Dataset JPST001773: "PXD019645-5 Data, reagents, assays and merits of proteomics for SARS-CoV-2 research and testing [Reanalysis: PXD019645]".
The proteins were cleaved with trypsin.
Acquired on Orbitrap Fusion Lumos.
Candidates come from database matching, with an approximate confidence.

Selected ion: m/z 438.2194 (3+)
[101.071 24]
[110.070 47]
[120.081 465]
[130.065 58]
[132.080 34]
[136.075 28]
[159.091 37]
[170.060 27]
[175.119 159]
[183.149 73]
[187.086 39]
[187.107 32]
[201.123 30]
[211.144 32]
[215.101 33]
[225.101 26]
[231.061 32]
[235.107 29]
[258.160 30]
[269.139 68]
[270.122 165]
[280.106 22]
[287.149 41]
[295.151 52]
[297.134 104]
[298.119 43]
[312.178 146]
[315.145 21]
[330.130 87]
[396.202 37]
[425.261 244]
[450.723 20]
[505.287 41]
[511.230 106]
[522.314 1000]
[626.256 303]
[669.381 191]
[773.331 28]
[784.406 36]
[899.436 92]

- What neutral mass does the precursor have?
  That works out to 1311.636 Da: (m/z − 1.00728) × 3.

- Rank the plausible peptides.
  QWVDDFPLHR
Match confidence: 0.99

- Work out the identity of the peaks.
  101.071: a1
110.070: immonium H
120.081: immonium F
159.091: immonium W
175.119: y1
183.149: internal PL-28
187.107: internal VD-28
211.144: internal PL
215.101: internal VD
231.061: internal DD
287.149: a2
295.151: y2-17
297.134: b2-18
298.119: b2-17
312.178: y2
315.145: b2
330.130: internal VDD
396.202: b3-18
425.261: y3
505.287: y4-17
511.230: b4-18
522.314: y4
626.256: b5-18
669.381: y5
773.331: b6-18
784.406: y6
899.436: y7

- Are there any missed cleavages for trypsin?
  No.

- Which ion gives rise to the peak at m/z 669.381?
  That peak, m/z 669.381, is y5: the last 5 residues (FPLHR), charge 1+.

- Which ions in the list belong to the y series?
  y1, y2, y3, y4, y5, y6 and y7.

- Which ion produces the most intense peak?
  m/z 522.314 is assigned as y4, that is, the last 4 residues (PLHR), charge 1+.